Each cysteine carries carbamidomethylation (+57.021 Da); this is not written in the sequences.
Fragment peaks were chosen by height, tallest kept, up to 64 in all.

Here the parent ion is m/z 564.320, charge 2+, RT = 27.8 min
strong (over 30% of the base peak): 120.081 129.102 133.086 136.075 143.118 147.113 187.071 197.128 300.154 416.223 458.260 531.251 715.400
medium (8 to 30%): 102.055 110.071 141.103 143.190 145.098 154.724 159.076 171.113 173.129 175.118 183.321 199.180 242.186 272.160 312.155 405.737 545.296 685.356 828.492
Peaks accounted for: imm. E at 102.055, y1-H2O at 129.102, y1 at 147.113, a2 at 159.076, b2 at 187.071, a3 at 272.160, b3 at 300.154, PVD internal at 312.155, y8-H2O²⁺ at 405.737, y4 at 458.260, y5 at 545.296, y7 at 715.400, y8 at 828.492
Interpretation: GELLGLSPVDK (very strong)
Monoisotopic mass: 1126.6234 Da | Protein match: COPA/B TPR domain-containing protein (H312_03278, A0A059EX45) | Position in protein: 77-87

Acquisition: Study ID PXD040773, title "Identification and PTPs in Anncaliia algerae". The material is from Anncaliia algerae. Sample conditions: material: purified polar tubes from germinated spores; extract: total extract: 2.5% SDS with 100 mM DTT. Protein cleavage by trypsin. Run on Q Exactive HF, fragmented with HCD.